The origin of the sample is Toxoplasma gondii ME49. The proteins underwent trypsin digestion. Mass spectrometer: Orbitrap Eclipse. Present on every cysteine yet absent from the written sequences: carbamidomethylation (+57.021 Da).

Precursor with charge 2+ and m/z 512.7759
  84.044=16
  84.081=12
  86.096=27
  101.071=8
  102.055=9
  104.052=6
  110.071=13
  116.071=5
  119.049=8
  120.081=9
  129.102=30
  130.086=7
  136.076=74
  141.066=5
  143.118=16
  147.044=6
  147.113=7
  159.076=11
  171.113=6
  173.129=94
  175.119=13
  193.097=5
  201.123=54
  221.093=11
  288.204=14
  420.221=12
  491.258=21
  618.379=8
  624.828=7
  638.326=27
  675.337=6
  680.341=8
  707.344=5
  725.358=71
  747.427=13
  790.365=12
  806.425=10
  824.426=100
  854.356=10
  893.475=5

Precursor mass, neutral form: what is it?
A neutral mass of 1023.537 Da follows from (m/z − 1.00728) × 2.

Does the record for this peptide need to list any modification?
Nope.

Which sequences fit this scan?
  TVVSFAGTSR | 0.99

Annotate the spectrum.
120.081 immonium F, 141.066 GT-H2O internal, 159.076 GT internal, 173.129 a2, 175.119 y1, 201.123 b2, 420.221 y4, 491.258 y5, 638.326 y6, 707.344 y7-H2O, 725.358 y7, 824.426 y8

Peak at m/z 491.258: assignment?
You are looking at y5 at m/z 491.258, which corresponds to the last 5 residues (AGTSR), charge 1+.

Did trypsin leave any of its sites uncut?
None present.

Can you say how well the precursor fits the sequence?
Expected m/z 512.7747; deviation +2.3 ppm.

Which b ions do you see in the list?
b2.